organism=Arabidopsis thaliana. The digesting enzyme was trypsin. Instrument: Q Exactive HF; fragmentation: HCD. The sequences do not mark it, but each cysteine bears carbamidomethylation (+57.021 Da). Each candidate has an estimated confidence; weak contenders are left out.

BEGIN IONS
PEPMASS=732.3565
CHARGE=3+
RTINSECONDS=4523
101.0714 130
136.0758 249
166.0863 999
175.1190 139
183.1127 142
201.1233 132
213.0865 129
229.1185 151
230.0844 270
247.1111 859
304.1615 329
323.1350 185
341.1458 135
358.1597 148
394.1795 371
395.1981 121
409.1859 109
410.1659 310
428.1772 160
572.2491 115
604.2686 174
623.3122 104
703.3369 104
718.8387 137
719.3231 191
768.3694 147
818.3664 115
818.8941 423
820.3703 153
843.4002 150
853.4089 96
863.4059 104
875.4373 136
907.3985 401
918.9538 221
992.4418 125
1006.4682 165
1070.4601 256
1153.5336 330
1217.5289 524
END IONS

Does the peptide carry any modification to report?
No, none to report.

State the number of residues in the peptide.
19 residues in total.

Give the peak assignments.
101.07 = Imm-Q, 175.12 = y1, 213.09 = b2-18, 304.16 = y2, 341.15 = b3-18, 428.18 = b4-18, 604.27 = y5, 703.34 = y6, 718.84 = y12(2+), 768.37 = y13(2+), 818.37 = y7, 818.89 = y14(2+), 875.44 = y15(2+), 918.95 = y16(2+)

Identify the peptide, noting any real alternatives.
1) ETQSLTVEVFDKDVGQDER: 0.99